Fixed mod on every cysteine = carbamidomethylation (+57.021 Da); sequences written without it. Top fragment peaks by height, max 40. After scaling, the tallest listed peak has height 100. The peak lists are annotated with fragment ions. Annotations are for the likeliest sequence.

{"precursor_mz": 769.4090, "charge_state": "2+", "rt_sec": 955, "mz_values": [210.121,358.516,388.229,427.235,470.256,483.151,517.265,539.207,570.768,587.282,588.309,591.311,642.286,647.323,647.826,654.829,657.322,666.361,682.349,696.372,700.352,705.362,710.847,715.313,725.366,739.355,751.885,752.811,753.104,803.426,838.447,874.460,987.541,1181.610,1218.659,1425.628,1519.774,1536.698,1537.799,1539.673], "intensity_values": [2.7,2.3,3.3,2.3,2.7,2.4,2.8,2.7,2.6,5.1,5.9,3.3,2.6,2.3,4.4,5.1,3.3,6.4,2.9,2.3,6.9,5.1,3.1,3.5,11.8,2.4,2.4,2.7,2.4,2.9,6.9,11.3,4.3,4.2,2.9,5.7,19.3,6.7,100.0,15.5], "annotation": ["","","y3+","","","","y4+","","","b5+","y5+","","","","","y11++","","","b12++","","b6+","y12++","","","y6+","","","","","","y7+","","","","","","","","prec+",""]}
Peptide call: KTQNDLIHAENVR [0.50] or KTQNDIIHAENVR [0.50]
Leucine and isoleucine cannot be told apart here.
Precursor neutral mass: 1536.803 Da

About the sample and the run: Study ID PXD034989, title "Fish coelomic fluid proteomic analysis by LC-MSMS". The digestion used trypsin. These spectra were measured on timsTOF Pro.